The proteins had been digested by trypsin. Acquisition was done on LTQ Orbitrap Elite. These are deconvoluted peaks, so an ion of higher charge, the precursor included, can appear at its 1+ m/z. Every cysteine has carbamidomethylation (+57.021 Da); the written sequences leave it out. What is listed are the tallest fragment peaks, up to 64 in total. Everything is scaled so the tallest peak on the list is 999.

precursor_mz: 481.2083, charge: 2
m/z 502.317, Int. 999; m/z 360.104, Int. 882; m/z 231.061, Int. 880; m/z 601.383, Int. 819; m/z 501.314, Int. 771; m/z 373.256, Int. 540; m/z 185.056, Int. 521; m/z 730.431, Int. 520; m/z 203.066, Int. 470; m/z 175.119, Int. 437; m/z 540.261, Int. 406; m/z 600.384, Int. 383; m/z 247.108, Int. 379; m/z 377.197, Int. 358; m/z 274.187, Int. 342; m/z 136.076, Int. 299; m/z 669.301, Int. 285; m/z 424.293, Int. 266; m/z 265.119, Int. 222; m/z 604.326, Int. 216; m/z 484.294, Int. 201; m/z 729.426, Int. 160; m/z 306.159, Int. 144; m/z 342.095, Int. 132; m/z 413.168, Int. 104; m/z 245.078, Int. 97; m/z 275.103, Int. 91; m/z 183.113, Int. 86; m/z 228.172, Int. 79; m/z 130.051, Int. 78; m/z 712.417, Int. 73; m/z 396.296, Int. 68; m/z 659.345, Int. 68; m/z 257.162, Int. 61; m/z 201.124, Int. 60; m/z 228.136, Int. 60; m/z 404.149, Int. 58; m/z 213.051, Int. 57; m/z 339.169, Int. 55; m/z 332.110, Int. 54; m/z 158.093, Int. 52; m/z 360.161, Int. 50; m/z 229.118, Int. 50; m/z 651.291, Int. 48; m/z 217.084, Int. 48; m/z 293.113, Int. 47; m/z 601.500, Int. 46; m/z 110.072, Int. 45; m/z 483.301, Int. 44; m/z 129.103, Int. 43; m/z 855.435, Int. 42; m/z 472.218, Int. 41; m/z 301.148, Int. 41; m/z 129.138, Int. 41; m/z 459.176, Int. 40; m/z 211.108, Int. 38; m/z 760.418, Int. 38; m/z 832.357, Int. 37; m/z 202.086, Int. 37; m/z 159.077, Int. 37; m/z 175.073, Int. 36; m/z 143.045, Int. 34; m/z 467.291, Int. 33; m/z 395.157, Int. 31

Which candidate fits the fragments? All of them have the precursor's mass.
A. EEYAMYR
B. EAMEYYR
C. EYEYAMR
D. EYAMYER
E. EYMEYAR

Candidate C, EYEYAMR.

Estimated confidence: 99%
Fragment assignments: y1 175.12, y2 306.16, y3 377.20, y4 540.26, y5 669.30, y6 832.36, b2 293.11, y1-NH3 158.09, y5-H2O 651.29, b2-H2O 275.10, b3-H2O 404.15, a2 265.12, immonium Y 136.08